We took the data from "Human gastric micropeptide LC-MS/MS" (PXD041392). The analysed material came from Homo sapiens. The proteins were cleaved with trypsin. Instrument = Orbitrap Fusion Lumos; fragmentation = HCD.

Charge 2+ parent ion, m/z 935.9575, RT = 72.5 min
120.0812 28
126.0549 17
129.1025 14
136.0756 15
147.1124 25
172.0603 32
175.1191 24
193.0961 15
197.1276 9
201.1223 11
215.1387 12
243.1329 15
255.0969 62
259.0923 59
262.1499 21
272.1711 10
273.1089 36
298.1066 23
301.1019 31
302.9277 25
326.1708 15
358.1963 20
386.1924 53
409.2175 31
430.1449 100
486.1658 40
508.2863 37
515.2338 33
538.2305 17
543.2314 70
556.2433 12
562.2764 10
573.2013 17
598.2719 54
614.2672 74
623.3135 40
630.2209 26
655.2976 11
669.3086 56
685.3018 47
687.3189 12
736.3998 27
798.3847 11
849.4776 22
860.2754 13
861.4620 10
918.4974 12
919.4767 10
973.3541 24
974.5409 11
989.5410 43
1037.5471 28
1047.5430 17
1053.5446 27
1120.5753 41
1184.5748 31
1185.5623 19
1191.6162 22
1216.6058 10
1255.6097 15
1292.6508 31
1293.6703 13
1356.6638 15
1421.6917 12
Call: [+42.0106]-TELETAMGM[+15.9949]IIDVFSR, probability 0.70 or [+42.0106]-TELETAM[+15.9949]GMIIDVFSR, probability 0.20
Protein match: Protein S100-P (S100P, P25815)
Position in protein: 2-17
Neutral mass: 1869.900 Da
Explained peaks (best match): {"y1": 175.1191, "y2": 262.1499, "y3": 409.2175, "y4": 508.2863, "y5": 623.3135, "y6": 736.3998, "y7": 849.4776, "y9": 1053.5446, "y10": 1184.5748, "y11": 1255.6097, "y12": 1356.6638, "b2": 273.1089, "b3": 386.1924, "b4": 515.2338, "b6": 687.3189, "y9-CH4SO": 989.5410, "y10-CH4SO": 1120.5753, "y11-CH4SO": 1191.6162, "b2-H2O": 255.0969, "b5-H2O": 598.2719, "b6-H2O": 669.3086, "a3": 358.1963, "immonium F": 120.0812}